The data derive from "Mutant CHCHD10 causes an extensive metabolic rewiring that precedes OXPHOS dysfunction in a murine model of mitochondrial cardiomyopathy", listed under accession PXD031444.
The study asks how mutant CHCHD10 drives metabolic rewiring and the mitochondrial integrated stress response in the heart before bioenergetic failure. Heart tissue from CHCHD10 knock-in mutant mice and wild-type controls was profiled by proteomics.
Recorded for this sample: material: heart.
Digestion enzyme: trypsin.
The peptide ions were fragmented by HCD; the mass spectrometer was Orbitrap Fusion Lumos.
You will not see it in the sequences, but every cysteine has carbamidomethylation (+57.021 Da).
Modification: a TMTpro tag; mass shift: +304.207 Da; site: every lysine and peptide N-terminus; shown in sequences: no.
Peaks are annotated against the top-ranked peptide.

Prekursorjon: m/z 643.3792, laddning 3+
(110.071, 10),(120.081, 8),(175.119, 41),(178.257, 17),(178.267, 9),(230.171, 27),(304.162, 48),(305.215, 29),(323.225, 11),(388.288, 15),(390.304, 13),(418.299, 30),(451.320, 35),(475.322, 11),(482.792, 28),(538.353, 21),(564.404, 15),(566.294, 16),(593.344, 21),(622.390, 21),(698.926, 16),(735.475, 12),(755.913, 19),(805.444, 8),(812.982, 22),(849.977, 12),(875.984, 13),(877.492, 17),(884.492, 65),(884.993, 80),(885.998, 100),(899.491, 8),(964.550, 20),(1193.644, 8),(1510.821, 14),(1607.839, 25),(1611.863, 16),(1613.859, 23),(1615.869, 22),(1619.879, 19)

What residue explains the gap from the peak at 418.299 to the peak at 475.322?
The two peaks differ by 57.023; this matches glycine (G), residue mass 57.021.

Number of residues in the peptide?
Peptide length = 11 residues.

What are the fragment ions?
304.162 → y2
175.119 → y1
418.299 → b1
305.215 → intact tag
482.792 → y5^2
812.982 → b9^2
622.390 → b3
964.550 → b6
755.913 → y10^2
698.926 → b7^2
1510.821 → y10
390.304 → a1
735.475 → b4
475.322 → b2
120.081 → imm(F)
1193.644 → y7

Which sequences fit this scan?
IGFLNDKVEER
Estimated confidence: good

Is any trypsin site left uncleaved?
1; cleavage was missed after K7.

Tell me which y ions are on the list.
y1, y2, y5, y7 and y10.

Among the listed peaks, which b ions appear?
b1, b2, b3, b4, b6, b7 and b9.

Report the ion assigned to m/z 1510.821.
Assignment for m/z 1510.821: y10, i.e. the last 10 residues (GFLNDKVEER), charge 1+.